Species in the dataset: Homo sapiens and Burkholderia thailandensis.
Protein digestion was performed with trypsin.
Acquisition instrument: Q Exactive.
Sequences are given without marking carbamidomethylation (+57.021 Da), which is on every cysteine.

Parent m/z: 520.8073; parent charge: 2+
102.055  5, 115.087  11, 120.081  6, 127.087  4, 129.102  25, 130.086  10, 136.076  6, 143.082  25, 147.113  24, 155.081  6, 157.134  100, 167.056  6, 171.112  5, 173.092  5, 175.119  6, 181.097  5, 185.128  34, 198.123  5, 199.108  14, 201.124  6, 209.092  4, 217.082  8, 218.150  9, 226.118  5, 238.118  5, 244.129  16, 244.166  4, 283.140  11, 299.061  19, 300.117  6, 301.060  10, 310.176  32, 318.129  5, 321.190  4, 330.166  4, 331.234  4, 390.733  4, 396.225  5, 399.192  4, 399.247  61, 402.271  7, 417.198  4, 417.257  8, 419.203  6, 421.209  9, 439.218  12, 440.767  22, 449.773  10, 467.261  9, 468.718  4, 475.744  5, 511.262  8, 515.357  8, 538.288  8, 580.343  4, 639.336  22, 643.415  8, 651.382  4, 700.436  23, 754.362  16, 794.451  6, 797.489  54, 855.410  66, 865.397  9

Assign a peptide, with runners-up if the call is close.
AATPGQIALAK
Assignment confidence: 0.99

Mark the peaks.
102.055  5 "?", 115.087  11 "a2", 120.081  6 "?", 127.087  4 "?", 129.102  25 "y1-18", 130.086  10 "y1-17", 136.076  6 "?", 143.082  25 "b2", 147.113  24 "y1", 155.081  6 "?", 157.134  100 "?", 167.056  6 "?", 171.112  5 "?", 173.092  5 "?", 175.119  6 "?", 181.097  5 "?", 185.128  34 "?", 198.123  5 "?", 199.108  14 "?", 201.124  6 "y2-17", 209.092  4 "?", 217.082  8 "?", 218.150  9 "y2", 226.118  5 "b3-18", 238.118  5 "?", 244.129  16 "b3", 244.166  4 "?", 283.140  11 "int PGQ", 299.061  19 "?", 300.117  6 "?", 301.060  10 "?", 310.176  32 "?", 318.129  5 "?", 321.190  4 "?", 330.166  4 "?", 331.234  4 "y3", 390.733  4 "y8-17^2+", 396.225  5 "int PGQI", 399.192  4 "?", 399.247  61 "y8^2+", 402.271  7 "y4", 417.198  4 "?", 417.257  8 "?", 419.203  6 "?", 421.209  9 "?", 439.218  12 "?", 440.767  22 "y9-18^2+", 449.773  10 "y9^2+", 467.261  9 "int PGQIA", 468.718  4 "?", 475.744  5 "?", 511.262  8 "?", 515.357  8 "y5", 538.288  8 "?", 580.343  4 "int PGQIAL", 639.336  22 "?", 643.415  8 "y6", 651.382  4 "?", 700.436  23 "y7", 754.362  16 "?", 794.451  6 "?", 797.489  54 "y8", 855.410  66 "?", 865.397  9 "?"

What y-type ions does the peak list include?
y1, y2, y3, y4, y5, y6, y7, y8 and y9.